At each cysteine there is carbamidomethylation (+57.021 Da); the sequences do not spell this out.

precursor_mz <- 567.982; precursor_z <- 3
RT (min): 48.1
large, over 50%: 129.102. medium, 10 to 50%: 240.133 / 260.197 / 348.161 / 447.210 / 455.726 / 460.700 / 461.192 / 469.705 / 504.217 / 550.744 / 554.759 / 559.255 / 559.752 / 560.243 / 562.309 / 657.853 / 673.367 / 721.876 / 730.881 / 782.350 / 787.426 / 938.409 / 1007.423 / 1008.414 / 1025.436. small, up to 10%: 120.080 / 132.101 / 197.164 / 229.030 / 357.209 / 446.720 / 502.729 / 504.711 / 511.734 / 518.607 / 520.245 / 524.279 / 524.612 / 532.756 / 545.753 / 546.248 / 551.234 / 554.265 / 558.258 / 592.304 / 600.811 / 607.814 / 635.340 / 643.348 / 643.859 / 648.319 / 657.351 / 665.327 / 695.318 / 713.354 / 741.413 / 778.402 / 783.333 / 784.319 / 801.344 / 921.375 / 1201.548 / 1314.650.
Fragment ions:
- y1, 132.10
- y2, 260.20
- b3, 357.21
- precursor-NH3 3+, 562.31
- b10-NH3 2+, 592.30
- b10 2+, 600.81
- y10-H2O 2+, 607.81
- b11 2+, 657.35
- b11 2+ 13C, 657.85
- y11 2+, 673.37
- b12-NH3 2+, 713.35
- b12 2+, 721.88
- y12 2+, 730.88
- b6, 741.41
- y13-H2O 2+, 778.40
- y13 2+, 787.43
Proposed peptide: KLDLRDDKDTIEKL
Probability correct: 99%
Could also be: none found
Modifications: none
Monoisotopic mass: 1700.9309 Da
Intensity explained: 23%
Backbone bonds with an ion: 8 of 13
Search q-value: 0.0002

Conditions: The sample analysed here came from Homo sapiens. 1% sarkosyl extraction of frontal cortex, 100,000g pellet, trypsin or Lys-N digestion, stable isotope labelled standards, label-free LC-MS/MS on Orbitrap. The peptides result from digestion with Lys-N. Peptides were fragmented with HCD and the spectra were recorded on Orbitrap Eclipse.